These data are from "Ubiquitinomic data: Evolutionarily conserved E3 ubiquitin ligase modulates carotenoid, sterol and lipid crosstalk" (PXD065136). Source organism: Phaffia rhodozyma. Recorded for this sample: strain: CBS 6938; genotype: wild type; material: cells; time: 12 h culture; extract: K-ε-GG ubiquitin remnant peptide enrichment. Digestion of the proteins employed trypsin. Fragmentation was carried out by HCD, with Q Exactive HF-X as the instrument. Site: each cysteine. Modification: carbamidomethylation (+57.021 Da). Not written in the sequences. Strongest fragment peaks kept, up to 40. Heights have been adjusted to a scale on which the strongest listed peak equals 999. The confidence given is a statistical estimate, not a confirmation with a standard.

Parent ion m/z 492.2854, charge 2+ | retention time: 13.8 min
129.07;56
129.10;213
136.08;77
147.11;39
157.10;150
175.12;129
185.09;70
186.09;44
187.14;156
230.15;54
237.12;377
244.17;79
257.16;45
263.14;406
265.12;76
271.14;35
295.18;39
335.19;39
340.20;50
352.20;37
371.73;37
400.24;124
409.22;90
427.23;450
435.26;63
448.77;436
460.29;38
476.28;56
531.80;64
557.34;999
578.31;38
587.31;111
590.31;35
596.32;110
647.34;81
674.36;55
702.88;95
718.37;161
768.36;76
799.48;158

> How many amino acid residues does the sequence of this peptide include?
8 residues long.

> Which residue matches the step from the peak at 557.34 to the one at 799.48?
The match is lysine (K) with a diglycine remnant of ubiquitin: gap 242.14, residue mass 242.14.

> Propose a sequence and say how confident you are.
SPK(gg)PTALR
Probability: 0.99

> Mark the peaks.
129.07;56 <none>
129.10;213 <none>
136.08;77 <none>
147.11;39 <none>
157.10;150 <a2>
175.12;129 <y1>
185.09;70 <b2>
186.09;44 <none>
187.14;156 <none>
230.15;54 <none>
237.12;377 <none>
244.17;79 <none>
257.16;45 <none>
263.14;406 <none>
265.12;76 <none>
271.14;35 <none>
295.18;39 <none>
335.19;39 <none>
340.20;50 <internal PK(gg)>
352.20;37 <none>
371.73;37 <none>
400.24;124 <y6^2>
409.22;90 <b3-H2O>
427.23;450 <b3>
435.26;63 <none>
448.77;436 <y7^2>
460.29;38 <y4>
476.28;56 <none>
531.80;64 <none>
557.34;999 <y5>
578.31;38 <none>
587.31;111 <none>
590.31;35 <none>
596.32;110 <none>
647.34;81 <none>
674.36;55 <none>
702.88;95 <none>
718.37;161 <none>
768.36;76 <none>
799.48;158 <y6>

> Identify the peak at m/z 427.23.
m/z 427.23, ion b3, the first 3 residues (SPK), charge 1+.

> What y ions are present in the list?
y1, y4, y5, y6 and y7.

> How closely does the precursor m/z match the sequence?
The calculated m/z equals 492.2853; accordingly, the error equals +0.3 ppm.